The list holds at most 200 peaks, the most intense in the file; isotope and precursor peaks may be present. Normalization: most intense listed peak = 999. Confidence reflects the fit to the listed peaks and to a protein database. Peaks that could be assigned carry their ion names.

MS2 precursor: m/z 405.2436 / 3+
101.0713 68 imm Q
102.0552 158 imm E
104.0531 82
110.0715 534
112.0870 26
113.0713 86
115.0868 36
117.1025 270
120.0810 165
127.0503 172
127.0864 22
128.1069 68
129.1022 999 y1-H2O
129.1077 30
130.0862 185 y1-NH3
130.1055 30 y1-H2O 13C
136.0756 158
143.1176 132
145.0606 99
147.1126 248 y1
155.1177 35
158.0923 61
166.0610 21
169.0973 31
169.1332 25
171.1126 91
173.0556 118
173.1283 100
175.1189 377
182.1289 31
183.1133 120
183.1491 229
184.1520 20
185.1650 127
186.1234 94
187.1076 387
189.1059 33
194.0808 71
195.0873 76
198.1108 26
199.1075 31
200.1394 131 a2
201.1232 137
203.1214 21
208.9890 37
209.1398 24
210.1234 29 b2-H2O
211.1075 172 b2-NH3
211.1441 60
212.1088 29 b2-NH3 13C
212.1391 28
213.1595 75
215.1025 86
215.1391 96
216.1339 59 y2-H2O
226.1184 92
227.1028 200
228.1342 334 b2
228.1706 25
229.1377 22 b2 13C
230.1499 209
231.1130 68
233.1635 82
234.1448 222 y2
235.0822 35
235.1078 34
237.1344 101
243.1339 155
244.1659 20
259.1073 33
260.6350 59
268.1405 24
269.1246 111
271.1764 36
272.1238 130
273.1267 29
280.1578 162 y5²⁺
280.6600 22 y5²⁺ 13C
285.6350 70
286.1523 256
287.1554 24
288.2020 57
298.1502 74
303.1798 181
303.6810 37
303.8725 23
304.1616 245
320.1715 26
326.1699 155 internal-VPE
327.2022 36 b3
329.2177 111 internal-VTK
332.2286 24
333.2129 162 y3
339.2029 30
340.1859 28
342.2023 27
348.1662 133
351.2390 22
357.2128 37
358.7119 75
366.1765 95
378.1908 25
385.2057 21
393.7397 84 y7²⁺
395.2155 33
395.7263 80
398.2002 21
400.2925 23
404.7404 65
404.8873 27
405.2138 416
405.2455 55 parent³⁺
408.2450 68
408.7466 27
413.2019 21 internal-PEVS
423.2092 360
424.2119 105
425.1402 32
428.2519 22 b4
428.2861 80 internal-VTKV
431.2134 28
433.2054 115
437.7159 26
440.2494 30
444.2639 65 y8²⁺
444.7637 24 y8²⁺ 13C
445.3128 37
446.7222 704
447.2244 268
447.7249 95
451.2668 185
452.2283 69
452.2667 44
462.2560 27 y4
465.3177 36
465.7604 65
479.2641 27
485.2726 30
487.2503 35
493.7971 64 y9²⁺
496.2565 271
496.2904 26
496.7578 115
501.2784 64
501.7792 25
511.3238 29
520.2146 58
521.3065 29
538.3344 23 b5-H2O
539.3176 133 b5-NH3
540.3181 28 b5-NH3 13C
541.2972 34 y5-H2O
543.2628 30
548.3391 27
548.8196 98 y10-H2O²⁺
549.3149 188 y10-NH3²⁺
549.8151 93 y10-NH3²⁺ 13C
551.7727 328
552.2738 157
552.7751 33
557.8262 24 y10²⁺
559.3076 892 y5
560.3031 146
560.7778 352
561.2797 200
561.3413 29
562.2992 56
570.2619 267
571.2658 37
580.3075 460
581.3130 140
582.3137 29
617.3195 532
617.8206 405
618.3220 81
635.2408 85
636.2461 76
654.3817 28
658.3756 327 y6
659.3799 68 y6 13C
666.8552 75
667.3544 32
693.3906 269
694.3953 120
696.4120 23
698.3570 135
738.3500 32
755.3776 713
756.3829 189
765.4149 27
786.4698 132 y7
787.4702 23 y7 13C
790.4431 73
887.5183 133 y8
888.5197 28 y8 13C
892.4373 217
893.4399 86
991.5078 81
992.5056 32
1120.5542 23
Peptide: VQVTKVPEVSK
Confidence in the match: very strong, 99%
Molecular formula: C54H96N14O17 | Share of listed intensity explained: 26% | Cleavages seen: 10 of 10 | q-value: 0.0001 | From protein: Titin (TTN, Q8WZ42) | Location: 10128-10138 | Organism: Homo sapiens | Measured neutral mass: 1212.709 Da

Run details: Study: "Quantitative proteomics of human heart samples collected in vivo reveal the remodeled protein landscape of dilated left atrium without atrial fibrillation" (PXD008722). Sample from Homo sapiens. The sample: material: right atrium biopsy; clinical group: mitral valve regurgitation; fraction: 7. Peptides were generated by digestion with trypsin. The measurements used Q Exactive as the mass spectrometer and HCD for fragmentation.